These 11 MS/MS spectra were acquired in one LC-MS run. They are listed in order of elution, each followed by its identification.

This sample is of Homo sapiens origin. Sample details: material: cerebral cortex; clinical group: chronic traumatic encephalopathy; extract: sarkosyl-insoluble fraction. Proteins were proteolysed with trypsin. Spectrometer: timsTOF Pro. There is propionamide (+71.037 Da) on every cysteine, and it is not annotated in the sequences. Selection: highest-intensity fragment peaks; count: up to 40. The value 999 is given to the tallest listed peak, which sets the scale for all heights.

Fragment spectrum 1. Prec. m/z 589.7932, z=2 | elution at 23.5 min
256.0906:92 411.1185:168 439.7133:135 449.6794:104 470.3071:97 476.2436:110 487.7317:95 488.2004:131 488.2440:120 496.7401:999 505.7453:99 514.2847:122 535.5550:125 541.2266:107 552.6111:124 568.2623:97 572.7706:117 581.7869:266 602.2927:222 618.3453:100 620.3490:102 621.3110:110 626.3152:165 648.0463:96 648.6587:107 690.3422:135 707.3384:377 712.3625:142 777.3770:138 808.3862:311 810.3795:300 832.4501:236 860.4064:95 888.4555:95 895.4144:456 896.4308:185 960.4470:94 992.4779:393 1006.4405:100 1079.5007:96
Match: VSPSTSDLACK
Assignment confidence: 0.99
Calculated monoisotopic mass: 1177.5649 Da
Precursor mass error: +5.9 ppm
Share of listed intensity explained: 43%
Peaks accounted for: 496.7401 = y9++, 895.4144 = y8, 992.4779 = y9, 707.3384 = y6, 808.3862 = y7, 602.2927 = y5-H2O, 488.2004 = internal PSTSD, 1079.5007 = y10, 487.7317 = y9-H2O++

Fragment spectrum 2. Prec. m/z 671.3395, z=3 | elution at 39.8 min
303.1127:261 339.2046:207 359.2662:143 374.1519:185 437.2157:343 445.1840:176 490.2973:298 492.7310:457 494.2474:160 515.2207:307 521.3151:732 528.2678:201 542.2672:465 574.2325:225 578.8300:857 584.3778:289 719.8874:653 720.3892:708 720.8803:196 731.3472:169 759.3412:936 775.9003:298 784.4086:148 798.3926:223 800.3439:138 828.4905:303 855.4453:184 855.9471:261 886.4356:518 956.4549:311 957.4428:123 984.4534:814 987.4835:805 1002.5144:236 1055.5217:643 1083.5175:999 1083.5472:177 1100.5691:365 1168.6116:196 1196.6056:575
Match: CQAAEPQIITGSHDTTIR
Assignment confidence: 0.90
Calculated monoisotopic mass: 2010.9793 Da
Precursor mass error: +8.6 ppm
Share of listed intensity explained: 40%
Peaks accounted for: 987.4835 = y9, 720.3892 = y13++ isotope, 719.8874 = y13++, 886.4356 = y8, 542.2672 = y10-NH3++, 1100.5691 = y10, 490.2973 = y4, 775.9003 = y14-NH3++, 303.1127 = b2, 855.9471 = y16++ isotope, 574.2325 = b5, 339.2046 = internal PQI, 374.1519 = b3, 855.4453 = y16++, 1083.5472 = y10-NH3, 445.1840 = b4, 494.2474 = y9++, 784.4086 = y14++
Likely co-fragmented peptide: ADDGRPFPQVIK (2+), giving 359.2662 = y3, 515.2207 = b5, 584.3778 = y5, 759.3412 = b7, 984.4534 = b9, 1083.5175 = b10, 1196.6056 = b11

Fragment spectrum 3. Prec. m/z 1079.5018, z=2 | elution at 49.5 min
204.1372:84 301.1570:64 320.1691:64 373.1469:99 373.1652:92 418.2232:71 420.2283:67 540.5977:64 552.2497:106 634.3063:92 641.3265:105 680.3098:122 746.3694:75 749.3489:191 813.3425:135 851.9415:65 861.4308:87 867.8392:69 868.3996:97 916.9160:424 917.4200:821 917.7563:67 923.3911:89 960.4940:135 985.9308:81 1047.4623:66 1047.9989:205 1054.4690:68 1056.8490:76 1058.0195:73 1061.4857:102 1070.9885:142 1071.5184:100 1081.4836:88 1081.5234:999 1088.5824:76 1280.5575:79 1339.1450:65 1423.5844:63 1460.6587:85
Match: EPVPM[+15.9949]QDQEQVLNDTVDGK
Assignment confidence: 0.99
Calculated monoisotopic mass: 2156.9896 Da
Precursor mass error: -0.2 ppm
Share of listed intensity explained: 51%
Peaks accounted for: 917.4200 = y16++ isotope, 916.9160 = y16++, 749.3489 = b7-CH4SO, 1070.9885 = precursor-NH3++, 960.4940 = y9, 813.3425 = b7, 680.3098 = b6-H2O, 552.2497 = b5-H2O, 1071.5184 = y10-NH3, 868.3996 = y15++, 634.3063 = y6, 923.3911 = b8-H2O, 861.4308 = y8, 1460.6587 = y13, 204.1372 = y2, 1280.5575 = b11-NH3, 418.2232 = y4

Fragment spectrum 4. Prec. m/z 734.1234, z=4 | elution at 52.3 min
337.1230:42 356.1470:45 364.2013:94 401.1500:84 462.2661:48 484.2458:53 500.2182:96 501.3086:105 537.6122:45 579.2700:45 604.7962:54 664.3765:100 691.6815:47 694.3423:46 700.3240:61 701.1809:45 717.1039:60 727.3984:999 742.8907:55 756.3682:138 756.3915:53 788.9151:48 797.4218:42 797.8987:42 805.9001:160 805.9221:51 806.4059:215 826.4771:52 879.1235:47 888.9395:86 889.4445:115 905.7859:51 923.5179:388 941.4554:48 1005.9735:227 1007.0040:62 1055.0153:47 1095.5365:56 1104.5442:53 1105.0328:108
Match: AKDTSSEEVNLSHIVPCEPVPEEKPK
Assignment confidence: 0.90
Calculated monoisotopic mass: 2932.4488 Da
Precursor mass error: +5.3 ppm
Share of listed intensity explained: 69%
Peaks accounted for: 727.3984 = y6, 923.5179 = y8, 1005.9735 = b18++, 806.4059 = b15++ isotope, 805.9001 = b15++, 756.3682 = b14++, 501.3086 = y4, 500.2182 = internal VPCE, 364.2013 = y6++, 401.1500 = internal PCE, 1095.5365 = b20-NH3++, 604.7962 = y10-H2O++, 826.4771 = y7, 941.4554 = b17++, 462.2661 = y8++, 356.1470 = internal PEE, 537.6122 = b15+++, 579.2700 = b11-NH3++

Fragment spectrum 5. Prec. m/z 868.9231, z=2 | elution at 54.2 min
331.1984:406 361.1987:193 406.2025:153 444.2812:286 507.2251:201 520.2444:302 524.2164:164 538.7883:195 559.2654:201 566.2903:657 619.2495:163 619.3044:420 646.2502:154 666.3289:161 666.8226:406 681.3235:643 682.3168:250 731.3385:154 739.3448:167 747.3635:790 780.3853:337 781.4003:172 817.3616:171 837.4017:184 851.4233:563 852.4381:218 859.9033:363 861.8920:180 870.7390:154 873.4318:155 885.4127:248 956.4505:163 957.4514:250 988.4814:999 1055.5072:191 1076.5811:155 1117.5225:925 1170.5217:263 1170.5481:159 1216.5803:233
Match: IEYNVEHAVDYVER at M+1
Assignment confidence: 0.90
Calculated monoisotopic mass: 1734.8213 Da
Share of listed intensity explained: 64%
Peaks accounted for: 988.4814 = y8, 1117.5225 = y9, 747.3635 = y12++, 566.2903 = y4, 681.3235 = y5, 851.4233 = y7, 619.3044 = b5, 859.9033 = precursor-NH3++, 780.3853 = y6, 520.2444 = b4, 957.4514 = b8 isotope, 885.4127 = b7, 1216.5803 = y10, 559.2654 = y9++, 1055.5072 = b9, 956.4505 = b8, 1170.5481 = b10, 731.3385 = b6-NH3, 406.2025 = b3

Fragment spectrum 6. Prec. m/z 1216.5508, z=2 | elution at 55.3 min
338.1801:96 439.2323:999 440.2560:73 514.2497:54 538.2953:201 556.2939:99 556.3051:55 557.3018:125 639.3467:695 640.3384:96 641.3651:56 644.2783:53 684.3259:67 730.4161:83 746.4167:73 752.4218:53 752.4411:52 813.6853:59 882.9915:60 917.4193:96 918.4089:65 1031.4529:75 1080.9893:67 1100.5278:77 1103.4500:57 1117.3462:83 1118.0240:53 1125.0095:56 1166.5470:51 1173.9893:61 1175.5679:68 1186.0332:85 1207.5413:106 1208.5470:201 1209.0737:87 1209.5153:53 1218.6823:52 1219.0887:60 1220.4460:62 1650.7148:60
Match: LIEAEDNMNCQM[+15.9949]SNITVTYR
Assignment confidence: 0.85
Could also be: LIEAEDNM[+15.9949]NCQMSNITVTYR [0.05]
The peaks do not settle the modification site.
Calculated monoisotopic mass: 2431.0818 Da
Precursor mass error: +2.2 ppm
Share of listed intensity explained: 52%
Peaks accounted for for the first candidate: 439.2323 = y3, 639.3467 = y5, 538.2953 = y4, 1207.5413 = precursor-H2O++, 556.2939 = b5, 338.1801 = y2, 1100.5278 = y9, 1103.4500 = y18++, 752.4218 = y6

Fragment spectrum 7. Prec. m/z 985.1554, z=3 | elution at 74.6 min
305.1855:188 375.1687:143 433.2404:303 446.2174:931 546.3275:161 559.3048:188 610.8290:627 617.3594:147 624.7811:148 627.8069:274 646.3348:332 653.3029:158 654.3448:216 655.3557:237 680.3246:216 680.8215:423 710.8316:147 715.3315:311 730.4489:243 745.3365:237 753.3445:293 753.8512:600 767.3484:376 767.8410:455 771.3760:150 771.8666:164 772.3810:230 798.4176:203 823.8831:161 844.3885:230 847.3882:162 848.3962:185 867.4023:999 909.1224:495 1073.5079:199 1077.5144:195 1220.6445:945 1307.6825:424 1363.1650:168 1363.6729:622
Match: VEPSDRYPQCLCLSPTYELALQTGK
Assignment confidence: 0.90
Calculated monoisotopic mass: 2952.4361 Da
Precursor mass error: +2.8 ppm
Share of listed intensity explained: 43%
Peaks accounted for: 867.4023 = b14++, 1220.6445 = y11, 610.8290 = y11++, 1307.6825 = y12, 767.3484 = b12++, 433.2404 = y4, 730.4489 = y7, 654.3448 = y12++, 680.3246 = b11++, 305.1855 = y3, 1363.1650 = y23++, 847.3882 = b7, 546.3275 = y5, 823.8831 = b13++, 617.3594 = y6, 375.1687 = internal CLS

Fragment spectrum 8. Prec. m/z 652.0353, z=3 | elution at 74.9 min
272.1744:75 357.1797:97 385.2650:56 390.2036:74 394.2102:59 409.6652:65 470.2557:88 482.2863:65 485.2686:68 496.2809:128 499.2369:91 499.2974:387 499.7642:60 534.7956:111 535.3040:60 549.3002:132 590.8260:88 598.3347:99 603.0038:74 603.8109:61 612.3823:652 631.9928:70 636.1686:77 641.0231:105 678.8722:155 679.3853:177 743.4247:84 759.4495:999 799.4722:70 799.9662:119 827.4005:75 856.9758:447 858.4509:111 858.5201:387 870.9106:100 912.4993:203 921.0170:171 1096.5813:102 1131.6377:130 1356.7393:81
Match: IQDLKPQCVVFLNIPR
Assignment confidence: 0.99
Calculated monoisotopic mass: 1953.0870 Da
Precursor mass error: -1.5 ppm
Share of listed intensity explained: 69%
Peaks accounted for: 759.4495 = y6, 612.3823 = y5, 856.9758 = y14++, 858.5201 = y7, 499.2974 = y4, 912.4993 = y15-NH3++, 921.0170 = y15++, 678.8722 = y11++, 1131.6377 = y9, 1096.5813 = b9, 598.3347 = b10++, 357.1797 = b3, 499.2369 = internal PQCV, 470.2557 = b4, 1356.7393 = y11, 272.1744 = y2, 799.4722 = y13++, 485.2686 = internal QDLK

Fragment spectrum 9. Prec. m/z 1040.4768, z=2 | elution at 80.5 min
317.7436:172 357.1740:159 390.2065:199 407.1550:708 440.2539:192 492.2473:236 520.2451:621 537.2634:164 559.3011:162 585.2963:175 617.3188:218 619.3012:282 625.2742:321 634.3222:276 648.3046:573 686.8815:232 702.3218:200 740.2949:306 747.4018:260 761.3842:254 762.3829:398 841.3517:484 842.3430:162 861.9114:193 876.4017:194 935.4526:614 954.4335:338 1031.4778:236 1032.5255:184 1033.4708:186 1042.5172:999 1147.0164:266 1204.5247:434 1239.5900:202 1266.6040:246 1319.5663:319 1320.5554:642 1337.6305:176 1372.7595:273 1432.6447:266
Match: YQDLQLDYSLTDEFCR
Assignment confidence: 0.99
Calculated monoisotopic mass: 2078.9255 Da
Precursor mass error: +6.5 ppm
Share of listed intensity explained: 45%
Peaks accounted for: 407.1550 = b3, 520.2451 = b4, 648.3046 = b5, 841.3517 = y6, 1204.5247 = y9, 954.4335 = y7, 625.2742 = y4, 1319.5663 = y10, 740.2949 = y5, 1432.6447 = y11, 761.3842 = b6, 492.2473 = a4, 1031.4778 = precursor-H2O++, 1239.5900 = b10, 876.4017 = b7, 357.1740 = internal QDL

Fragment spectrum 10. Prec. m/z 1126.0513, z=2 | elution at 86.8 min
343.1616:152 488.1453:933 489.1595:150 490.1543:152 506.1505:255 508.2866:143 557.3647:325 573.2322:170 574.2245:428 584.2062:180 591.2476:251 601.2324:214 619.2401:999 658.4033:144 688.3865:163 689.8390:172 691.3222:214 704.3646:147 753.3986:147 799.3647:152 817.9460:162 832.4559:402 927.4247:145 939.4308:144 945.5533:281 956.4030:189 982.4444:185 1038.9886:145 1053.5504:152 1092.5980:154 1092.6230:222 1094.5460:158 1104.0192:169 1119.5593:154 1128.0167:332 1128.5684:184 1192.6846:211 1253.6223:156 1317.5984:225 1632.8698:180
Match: EM[+15.9949]NDLPDTQVFICTSPLLK
Assignment confidence: 0.90
Calculated monoisotopic mass: 2250.0912 Da
Precursor mass error: -1.4 ppm
Share of listed intensity explained: 46%
Peaks accounted for: 619.2401 = b5, 488.1453 = b4-H2O, 832.4559 = y7, 557.3647 = y5, 945.5533 = y8, 506.1505 = b4, 591.2476 = a5, 1092.6230 = y9, 601.2324 = b5-H2O, 1632.8698 = y14, 343.1616 = internal NDL, 658.4033 = y6

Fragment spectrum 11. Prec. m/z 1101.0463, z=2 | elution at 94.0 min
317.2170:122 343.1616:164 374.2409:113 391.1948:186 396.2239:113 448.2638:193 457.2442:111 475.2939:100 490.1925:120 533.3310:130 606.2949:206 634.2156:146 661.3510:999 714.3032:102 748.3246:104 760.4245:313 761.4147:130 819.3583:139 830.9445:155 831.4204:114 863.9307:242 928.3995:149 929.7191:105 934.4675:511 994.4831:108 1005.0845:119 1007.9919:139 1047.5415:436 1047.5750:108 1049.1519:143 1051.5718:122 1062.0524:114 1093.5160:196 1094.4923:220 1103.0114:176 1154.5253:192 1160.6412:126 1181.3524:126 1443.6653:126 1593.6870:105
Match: SVSQGFCFNILCVGETGLGK
Assignment confidence: 0.99
Calculated monoisotopic mass: 2200.0657 Da
Precursor mass error: +5.6 ppm
Share of listed intensity explained: 44%
Peaks accounted for: 661.3510 = y7, 934.4675 = y9, 1047.5415 = y10, 760.4245 = y8, 606.2949 = b6, 1154.5253 = b10, 1007.9919 = y18++, 1160.6412 = y11, 317.2170 = y3, 374.2409 = y4, 475.2939 = y5